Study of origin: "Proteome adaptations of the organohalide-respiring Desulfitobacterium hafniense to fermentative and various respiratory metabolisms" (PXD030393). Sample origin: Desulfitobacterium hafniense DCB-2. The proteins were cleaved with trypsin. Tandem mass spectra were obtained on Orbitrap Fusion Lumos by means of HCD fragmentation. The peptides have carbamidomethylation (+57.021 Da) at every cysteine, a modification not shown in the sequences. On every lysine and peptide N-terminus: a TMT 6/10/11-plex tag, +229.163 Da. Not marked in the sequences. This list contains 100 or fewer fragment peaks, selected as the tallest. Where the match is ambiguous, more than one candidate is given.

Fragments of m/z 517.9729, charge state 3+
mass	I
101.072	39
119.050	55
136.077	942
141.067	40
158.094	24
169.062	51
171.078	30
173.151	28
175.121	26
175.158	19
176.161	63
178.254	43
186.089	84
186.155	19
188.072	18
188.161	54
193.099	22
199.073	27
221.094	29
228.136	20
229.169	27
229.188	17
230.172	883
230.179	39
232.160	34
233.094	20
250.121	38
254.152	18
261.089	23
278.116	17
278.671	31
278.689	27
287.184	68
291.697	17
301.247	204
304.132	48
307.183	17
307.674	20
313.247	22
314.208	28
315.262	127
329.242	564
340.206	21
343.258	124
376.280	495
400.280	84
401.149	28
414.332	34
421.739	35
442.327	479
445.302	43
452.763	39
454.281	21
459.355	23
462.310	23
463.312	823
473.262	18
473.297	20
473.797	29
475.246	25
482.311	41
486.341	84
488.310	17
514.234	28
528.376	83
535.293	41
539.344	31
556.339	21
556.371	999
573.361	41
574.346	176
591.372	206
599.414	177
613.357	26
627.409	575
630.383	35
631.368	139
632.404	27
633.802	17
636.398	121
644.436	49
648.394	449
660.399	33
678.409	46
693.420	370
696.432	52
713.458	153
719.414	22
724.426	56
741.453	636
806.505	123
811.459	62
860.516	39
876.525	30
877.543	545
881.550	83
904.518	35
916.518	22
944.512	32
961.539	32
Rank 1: VLNANYGQSK, probability 0.99
Modifications: only the fixed ones
Backbone bonds with an ion: 9 of 9
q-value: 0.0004
Species: Desulfitobacterium hafniense
Precursor neutral mass: 1550.897 Da
Residues whose order the peaks leave open: none
Identified fragments:
ion	m/z
b3	556.371
immonium Y	136.077
intact tag	230.172
y2	463.312
b5	741.453
b4	627.409
b1	329.242
y1	376.280
b2	442.327
y4	648.394
y3	591.372
a1	301.247
a4	599.414
y3-NH3	574.346
a5	713.458
y4-NH3	631.368
int(NA)	186.089
a3	528.376
y3-H2O 2+	287.184
y5	811.459
b5-NH3	724.426
y2-H2O	445.302
y3-H2O	573.361
immonium Q	101.072
int(NY-CO)	250.121
y4-H2O	630.383
b6	904.518
y2 2+	232.160
a2	414.332
b7	961.539
b7-NH3	944.512
b3-NH3	539.344
a6	876.525
int(YG)	221.094
int(NA-CO)	158.094
int(YG-CO)	193.099
int(LN)	228.136
int(NY)	278.116